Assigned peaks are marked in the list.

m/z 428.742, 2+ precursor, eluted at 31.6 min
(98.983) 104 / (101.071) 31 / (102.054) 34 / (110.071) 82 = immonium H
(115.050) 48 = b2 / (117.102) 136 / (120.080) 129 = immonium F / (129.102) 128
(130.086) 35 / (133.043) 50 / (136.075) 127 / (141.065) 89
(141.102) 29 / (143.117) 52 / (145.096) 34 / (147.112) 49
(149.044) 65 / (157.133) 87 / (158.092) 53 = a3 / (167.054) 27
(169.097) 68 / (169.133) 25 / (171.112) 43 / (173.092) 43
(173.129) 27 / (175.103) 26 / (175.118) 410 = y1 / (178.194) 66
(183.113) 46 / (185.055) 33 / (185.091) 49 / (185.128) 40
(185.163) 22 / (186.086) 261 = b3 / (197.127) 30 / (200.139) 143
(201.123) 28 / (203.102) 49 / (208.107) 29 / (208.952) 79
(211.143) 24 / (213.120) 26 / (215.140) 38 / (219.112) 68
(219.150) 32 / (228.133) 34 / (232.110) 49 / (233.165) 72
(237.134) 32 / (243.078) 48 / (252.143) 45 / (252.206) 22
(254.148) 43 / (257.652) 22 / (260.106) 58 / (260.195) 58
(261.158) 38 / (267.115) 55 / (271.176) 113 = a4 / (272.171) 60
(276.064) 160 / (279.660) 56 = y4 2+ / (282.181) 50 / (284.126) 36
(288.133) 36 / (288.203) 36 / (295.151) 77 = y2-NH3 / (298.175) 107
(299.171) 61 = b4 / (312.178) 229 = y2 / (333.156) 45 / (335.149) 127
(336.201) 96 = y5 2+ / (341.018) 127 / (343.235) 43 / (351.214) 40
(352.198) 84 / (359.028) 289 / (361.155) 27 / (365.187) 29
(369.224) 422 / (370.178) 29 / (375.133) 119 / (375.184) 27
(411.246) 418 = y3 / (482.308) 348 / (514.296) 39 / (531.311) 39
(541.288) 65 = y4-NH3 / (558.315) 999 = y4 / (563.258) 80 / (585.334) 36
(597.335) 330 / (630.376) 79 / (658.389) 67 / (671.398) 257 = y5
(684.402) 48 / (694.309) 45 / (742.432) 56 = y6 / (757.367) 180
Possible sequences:
#1 GGALFVHR: 99%
Modifications: none | Chemical formula: C39H61N13O9 | Matched intensity: 37% | Bonds covered: 6 of 7 | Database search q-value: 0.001 | From protein: NADH dehydrogenase [ubiquinone] flavoprotein 2, mitochondrial (NDUFV2, P19404) | Protein's organism: Homo sapiens | Observed mass: 855.469 Da | Cleavage: one end was not made by the enzyme | Order not fixed by the main ion series: none

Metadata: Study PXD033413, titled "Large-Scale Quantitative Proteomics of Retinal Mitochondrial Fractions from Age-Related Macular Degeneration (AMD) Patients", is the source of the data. The sample derives from Homo sapiens. Recorded for this sample: material: retinal pigment epithelium, organelle-enriched fraction; clinical group: no AMD (Minnesota Grading System stage 1). Proteins were cut into peptides with trypsin. Source instrument: Orbitrap Fusion Lumos.